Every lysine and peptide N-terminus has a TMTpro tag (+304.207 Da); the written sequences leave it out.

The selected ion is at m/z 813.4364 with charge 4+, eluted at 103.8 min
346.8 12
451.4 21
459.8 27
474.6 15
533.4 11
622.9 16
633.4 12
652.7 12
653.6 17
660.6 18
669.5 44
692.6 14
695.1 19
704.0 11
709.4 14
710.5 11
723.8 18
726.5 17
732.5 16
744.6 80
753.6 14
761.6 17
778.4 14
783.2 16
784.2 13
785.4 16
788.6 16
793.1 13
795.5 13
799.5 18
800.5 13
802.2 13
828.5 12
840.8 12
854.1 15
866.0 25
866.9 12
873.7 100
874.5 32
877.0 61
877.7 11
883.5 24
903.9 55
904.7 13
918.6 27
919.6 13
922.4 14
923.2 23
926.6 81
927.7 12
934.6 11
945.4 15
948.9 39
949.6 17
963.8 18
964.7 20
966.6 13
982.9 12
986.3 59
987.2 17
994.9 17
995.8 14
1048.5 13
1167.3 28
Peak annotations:
- 451.4: y1 +K
- 692.6: y4 +PGS
- 346.8: y4²⁺
- 918.6: y6 +PE
- 533.4: y7²⁺ +F
- 873.7: y13²⁺
- 923.2: y14²⁺ +V
- 966.6: y15²⁺ +S
- 994.9: y16²⁺ +G
- 778.4: b5
- 704.0: b13²⁺
- 753.6: b14²⁺ +V
- 802.2: b15²⁺ +P
- 1167.3: b21²⁺
- 744.6: b14-H2O²⁺
- 919.6: y6+i
Top hit: VVGSMPTAGSAGSVPENLNLFPEPGSK
Confidence: 0.90
Modified residues: only the fixed ones
Elemental formula: C131[13C]14H234N32[15N]4O45S
Theoretical neutral mass: 3249.7201 Da
Precursor mass error: -1.1 ppm
Intensity explained: 29%
Backbone bonds with an ion: 10 of 26
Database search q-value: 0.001
Organism: Homo sapiens
Stretches of unproven order: V1-M5, P6-A11, E16-L20, P22-E23, P24-S26

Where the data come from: Source species: Homo sapiens. Sample details: strain: HEK293T; material: cultured cells; extract: AHA-labelled newly synthesized proteins, streptavidin enrichment. Digestion was done with trypsin. The mass spectrometer used was Orbitrap Fusion Lumos, with CID as the fragmentation method. Fragment m/z values are accurate only to about 0.5.